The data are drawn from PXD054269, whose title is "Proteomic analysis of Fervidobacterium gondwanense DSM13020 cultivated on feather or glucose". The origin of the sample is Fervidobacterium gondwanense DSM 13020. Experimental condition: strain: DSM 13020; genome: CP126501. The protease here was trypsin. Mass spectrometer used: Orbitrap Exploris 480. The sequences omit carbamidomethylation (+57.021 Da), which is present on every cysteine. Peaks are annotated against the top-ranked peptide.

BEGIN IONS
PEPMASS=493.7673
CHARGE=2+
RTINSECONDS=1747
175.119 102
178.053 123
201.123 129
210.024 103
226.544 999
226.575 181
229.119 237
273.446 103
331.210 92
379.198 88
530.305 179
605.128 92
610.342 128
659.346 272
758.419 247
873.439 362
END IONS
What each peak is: 175.119 [y1 +R] | 331.210 [y3 +GV] | 530.305 [y5 +QA] | 659.346 [y6 +E] | 758.419 [y7 +V] | 873.439 [y8 +D] | 229.119 [b2 +ID] | 201.123 [a2]
ID: IDVEQAGVR (confident, 99%)
Elemental formula: C41H71N13O15; Precursor mass error: +0.8 ppm; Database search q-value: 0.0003; Protein: TldD protein (SAMN02745226_00397, A0A1M7S0H9); Order not fixed by the main ion series: Q5-A6, G7-V8